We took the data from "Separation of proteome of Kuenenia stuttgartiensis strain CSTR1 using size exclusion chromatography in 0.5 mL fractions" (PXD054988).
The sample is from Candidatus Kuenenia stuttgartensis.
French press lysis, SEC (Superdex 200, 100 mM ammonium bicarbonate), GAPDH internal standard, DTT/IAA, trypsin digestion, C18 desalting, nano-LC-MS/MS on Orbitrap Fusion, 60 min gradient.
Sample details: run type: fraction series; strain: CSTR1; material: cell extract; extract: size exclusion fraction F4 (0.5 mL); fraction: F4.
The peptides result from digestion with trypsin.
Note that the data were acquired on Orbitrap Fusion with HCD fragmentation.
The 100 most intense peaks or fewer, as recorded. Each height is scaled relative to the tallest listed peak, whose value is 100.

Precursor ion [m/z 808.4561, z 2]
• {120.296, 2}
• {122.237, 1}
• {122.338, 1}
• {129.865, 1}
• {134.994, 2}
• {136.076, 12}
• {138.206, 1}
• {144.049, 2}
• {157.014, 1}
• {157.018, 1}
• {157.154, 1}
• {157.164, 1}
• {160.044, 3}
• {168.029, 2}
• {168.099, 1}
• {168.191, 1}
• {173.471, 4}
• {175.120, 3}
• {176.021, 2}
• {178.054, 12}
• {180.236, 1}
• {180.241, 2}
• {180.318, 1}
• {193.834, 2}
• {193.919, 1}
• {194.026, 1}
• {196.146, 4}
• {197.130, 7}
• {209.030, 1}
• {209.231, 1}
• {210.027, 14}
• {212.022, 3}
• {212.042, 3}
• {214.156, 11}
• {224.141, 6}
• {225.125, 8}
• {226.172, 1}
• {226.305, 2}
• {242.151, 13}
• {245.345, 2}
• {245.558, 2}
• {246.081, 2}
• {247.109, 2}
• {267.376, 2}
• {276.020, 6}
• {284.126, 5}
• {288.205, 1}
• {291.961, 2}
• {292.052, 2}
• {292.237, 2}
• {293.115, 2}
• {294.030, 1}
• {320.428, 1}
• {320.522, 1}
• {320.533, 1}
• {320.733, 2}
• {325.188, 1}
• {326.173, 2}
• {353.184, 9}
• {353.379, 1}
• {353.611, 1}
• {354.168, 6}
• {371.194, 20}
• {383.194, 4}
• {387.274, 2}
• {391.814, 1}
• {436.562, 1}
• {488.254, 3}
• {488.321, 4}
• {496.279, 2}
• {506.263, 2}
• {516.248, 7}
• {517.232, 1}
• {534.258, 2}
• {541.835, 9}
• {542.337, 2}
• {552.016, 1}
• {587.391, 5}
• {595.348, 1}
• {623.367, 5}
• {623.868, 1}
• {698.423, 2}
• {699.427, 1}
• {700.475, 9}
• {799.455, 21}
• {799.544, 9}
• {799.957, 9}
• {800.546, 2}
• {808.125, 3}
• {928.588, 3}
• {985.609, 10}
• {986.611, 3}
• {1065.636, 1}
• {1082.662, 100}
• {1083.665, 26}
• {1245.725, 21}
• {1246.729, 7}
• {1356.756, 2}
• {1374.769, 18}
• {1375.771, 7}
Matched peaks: y1 +R at 175.12, y2 +I at 288.21, y3 +V at 387.27, y4 +T at 488.32, y5 +V at 587.39, y6 +I at 700.48, y7 +V at 799.54, y8 +E at 928.59, y9 +G at 985.61, y10 +P at 1082.66, y10++ at 541.84, y11 +Y at 1245.73, y11++ at 623.37, y12 +E at 1374.77, b2 +QL at 242.15, b3 +E at 371.19, b4 +Y at 534.26, y10-NH3 at 1065.64, y12-H2O at 1356.76, b2-H2O at 224.14, b2-NH3 at 225.13, b3-H2O at 353.18, b3-NH3 at 354.17, b4-H2O at 516.25, b4-NH3 at 517.23, a2 at 214.16, a4 at 506.26, precursor-H2O++ at 799.46, int. PGE at 284.13, int. EY at 293.12, int. PGEV at 383.19, int. PGEVI at 496.28, int. PGEVIV at 595.35, immonium Y at 136.08, y10++ iso1 at 542.34, y11++ iso1 at 623.87, precursor-H2O++ iso1 at 799.96, y7 iso1 at 800.55, y9 iso1 at 986.61, y10 iso1 at 1083.67, y11 iso1 at 1246.73, y12 iso1 at 1375.77
ID: QLEYPGEVIVTVIR
Reliability: 99%
Mods: none | Mass error: -0.3 ppm | Matched intensity: 75% | Bonds covered: 12 of 13 | Protein's organism: Kuenenia stuttgartiensis | Neutral mass: 1614.898 Da | Order not fixed by the main ion series: Q1-L2